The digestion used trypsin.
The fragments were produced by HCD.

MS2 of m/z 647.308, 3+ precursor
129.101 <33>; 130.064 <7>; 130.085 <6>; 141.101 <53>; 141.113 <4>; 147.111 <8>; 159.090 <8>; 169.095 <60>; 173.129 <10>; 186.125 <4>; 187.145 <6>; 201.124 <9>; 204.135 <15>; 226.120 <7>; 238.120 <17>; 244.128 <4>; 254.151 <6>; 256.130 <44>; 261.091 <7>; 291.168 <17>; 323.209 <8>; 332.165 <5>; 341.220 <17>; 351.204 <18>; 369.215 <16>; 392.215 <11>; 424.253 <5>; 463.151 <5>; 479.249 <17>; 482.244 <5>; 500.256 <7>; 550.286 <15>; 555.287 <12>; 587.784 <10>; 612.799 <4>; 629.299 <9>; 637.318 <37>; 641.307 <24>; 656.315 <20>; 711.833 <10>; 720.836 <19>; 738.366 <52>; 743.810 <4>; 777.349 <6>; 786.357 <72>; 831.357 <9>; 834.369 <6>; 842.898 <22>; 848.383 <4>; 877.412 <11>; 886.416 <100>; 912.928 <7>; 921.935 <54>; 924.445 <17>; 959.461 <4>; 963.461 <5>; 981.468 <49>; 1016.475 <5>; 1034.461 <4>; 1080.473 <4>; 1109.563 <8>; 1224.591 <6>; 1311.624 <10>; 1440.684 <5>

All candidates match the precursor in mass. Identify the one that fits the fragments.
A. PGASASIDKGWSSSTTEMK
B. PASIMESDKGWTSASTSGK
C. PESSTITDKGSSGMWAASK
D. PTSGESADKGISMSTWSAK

B, which is PASIMESDKGWTSASTSGK.

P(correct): 99%
Peak annotations: 886.416 y17++; 786.357 y15++; 169.095 b2; 921.935 y18++; 141.101 a2; 738.366 y8; 981.468 y10; 256.130 b3; 637.318 y7; 641.307 precursor-H2O+++; 842.898 y16++; 656.315 y13++; 720.836 y14++; 351.204 b4-H2O; 291.168 y3; 479.249 y5; 238.120 b3-H2O; 341.220 a4; 924.445 y9; 369.215 b4; 204.135 y2; 550.286 y6; 555.287 y11++; 392.215 y4; 877.412 y17-H2O++; 711.833 y14-H2O++; 1311.624 y13; 173.129 internal SI-CO; 831.357 b8; 201.124 internal SI; 629.299 b6; 159.090 imm. W; 1109.563 y11; 147.111 y1; 912.928 y18-H2O++; 500.256 b5; 261.091 internal ME; 777.349 y15-H2O++; 130.085 y1-NH3; 1224.591 y12; 963.461 y10-H2O; 1016.475 b10; 482.244 b5-H2O; 463.151 internal MESD; 332.165 internal SIM; 186.125 y2-H2O; 244.128 internal DK; 959.461 b9; 612.799 y12++